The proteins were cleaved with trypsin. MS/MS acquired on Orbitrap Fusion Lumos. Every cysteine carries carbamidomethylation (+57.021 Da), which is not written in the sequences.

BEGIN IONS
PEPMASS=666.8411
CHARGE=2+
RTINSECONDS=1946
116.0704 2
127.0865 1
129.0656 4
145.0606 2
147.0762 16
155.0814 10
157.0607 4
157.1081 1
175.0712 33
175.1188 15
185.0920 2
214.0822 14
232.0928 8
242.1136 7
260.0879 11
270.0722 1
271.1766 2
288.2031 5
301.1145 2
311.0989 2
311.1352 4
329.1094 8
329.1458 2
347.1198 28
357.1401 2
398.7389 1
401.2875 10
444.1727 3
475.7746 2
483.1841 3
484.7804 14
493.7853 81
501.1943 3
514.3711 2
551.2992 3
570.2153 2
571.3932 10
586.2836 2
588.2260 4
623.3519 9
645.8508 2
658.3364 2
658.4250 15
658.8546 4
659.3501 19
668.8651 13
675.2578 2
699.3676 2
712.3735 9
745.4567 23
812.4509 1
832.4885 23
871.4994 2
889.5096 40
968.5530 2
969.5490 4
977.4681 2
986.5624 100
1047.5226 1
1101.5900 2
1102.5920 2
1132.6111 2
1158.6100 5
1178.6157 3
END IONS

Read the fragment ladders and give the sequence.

The precursor ion at m/z 666.8411 carries charge 2+, so its neutral mass is 1331.668 Da.

Starting from water plus a proton (19.018), the y series reads from the C-terminus:
y1 175.1188: +156.1010 = R
y2 288.2031: +113.0843 = L/I
y3 401.2875: +113.0844 = L/I
y4 514.3711: +113.0836 = L/I
y5 571.3932: +57.0221 = G
y6 658.4250: +87.0318 = S
y7 745.4567: +87.0317 = S
y8 832.4885: +87.0318 = S
y9 889.5096: +57.0211 = G
y10 986.5624: +97.0528 = P
y11 1101.5900: +115.0276 = D
y12 1158.6100: +57.0200 = G
How far from the last y ion to MH+? 174.06 = tentatively S + S

b series, N-terminal residue first, counted from a proton (1.007):
b2 175.0712: +174.0639 = tentatively S + S
b3 232.0928: +57.0216 = G
b4 347.1198: +115.0270 = D
b5 444.1727: +97.0529 = P
b6 501.1943: +57.0216 = G
b7 588.2260: +87.0317 = S
b8 675.2578: +87.0318 = S

Putting the steps together: [174.0639]GDPGSSSGLLLR. This is not a full sequence. L = Leu or Ile.

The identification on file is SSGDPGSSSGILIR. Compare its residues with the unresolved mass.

The gap of 174.0639 is SS, calculated 174.064.
Peptide mass: 1331.668 Da (calculated).

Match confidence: 99%
Marked peaks:
m/z 127.0865: int. PG-CO
m/z 145.0606: int. SG
m/z 147.0762: a_2
m/z 155.0814: int. PG
m/z 157.0607: b_2-H2O
m/z 157.1081: y_1-H2O
m/z 175.0712: b_2
m/z 175.1188: y_1
m/z 214.0822: b_3-H2O
m/z 232.0928: b_3
m/z 242.1136: int. PGS
m/z 260.0879: int. SGD
m/z 271.1766: y_2-NH3
m/z 288.2031: y_2
m/z 329.1094: b_4-H2O
m/z 329.1458: int. PGSS
m/z 347.1198: b_4
m/z 357.1401: int. SGDP
m/z 401.2875: y_3
m/z 444.1727: b_5
m/z 483.1841: b_6-H2O
m/z 484.7804: y_10-H2O(2+)
m/z 493.7853: y_10(2+)
m/z 501.1943: b_6
m/z 514.3711: y_4
m/z 551.2992: y_11(2+)
m/z 570.2153: b_7-H2O
m/z 571.3932: y_5
m/z 588.2260: b_7
m/z 658.4250: y_6
m/z 675.2578: b_8
m/z 745.4567: y_7
m/z 832.4885: y_8
m/z 871.4994: y_9-H2O
m/z 889.5096: y_9
m/z 968.5530: y_10-H2O
m/z 986.5624: y_10
m/z 1101.5900: y_11
m/z 1102.5920: y_11 13C
m/z 1158.6100: y_12